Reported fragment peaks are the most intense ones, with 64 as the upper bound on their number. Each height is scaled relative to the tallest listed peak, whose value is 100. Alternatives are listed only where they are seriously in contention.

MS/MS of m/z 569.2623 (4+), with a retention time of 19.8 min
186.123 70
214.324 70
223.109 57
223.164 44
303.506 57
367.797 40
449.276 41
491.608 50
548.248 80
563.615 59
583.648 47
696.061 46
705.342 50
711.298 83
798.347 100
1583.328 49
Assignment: GKSSSYSKQFTSSTSYNRGDS
Conf.: 0.60
Measured neutral mass: 2273.020 Da
Fragment assignments:
186.123 70 b2
214.324 70 ?
223.109 57 ?
223.164 44 ?
303.506 57 ?
367.797 40 ?
449.276 41 ?
491.608 50 ?
548.248 80 y5
563.615 59 ?
583.648 47 ?
696.061 46 ?
705.342 50 ?
711.298 83 y6
798.347 100 y7
1583.328 49 ?

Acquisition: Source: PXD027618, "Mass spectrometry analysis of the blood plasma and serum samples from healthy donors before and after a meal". The sample was obtained from Homo sapiens. Conditions of this sample: material: blood serum; clinical group: healthy; extract: endogenous peptides (below 10 kDa ultrafiltrate, C18 desalted). Undigested sample; no protease applied. The experiment used Q Exactive HF as its mass spectrometer.